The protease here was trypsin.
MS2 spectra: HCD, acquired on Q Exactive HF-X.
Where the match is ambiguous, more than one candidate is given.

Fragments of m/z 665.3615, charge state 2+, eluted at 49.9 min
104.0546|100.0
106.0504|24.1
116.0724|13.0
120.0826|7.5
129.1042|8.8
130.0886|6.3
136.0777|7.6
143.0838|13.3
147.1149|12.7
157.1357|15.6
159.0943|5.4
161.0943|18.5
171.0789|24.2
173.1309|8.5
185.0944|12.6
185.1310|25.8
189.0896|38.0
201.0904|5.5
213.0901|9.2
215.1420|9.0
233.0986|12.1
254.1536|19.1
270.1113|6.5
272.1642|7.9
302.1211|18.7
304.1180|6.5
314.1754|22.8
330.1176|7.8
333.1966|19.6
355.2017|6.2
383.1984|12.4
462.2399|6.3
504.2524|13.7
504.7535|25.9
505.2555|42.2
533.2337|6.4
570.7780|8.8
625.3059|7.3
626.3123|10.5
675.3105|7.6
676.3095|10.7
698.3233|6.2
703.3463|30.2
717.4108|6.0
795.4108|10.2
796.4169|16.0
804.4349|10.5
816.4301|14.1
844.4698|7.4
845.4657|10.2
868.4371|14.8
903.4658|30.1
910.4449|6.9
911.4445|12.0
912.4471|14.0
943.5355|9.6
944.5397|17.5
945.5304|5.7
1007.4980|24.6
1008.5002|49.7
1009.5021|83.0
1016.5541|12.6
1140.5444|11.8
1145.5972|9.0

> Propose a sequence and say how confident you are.
LAELSLGLRQDD
Confidence: very high

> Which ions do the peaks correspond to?
157.1357 → a2+
185.1310 → b2+
314.1754 → b3+
533.2337 → y4+
703.3463 → y6+
816.4301 → y7+
903.4658 → y8+
1016.5541 → y9+
1145.5972 → y10+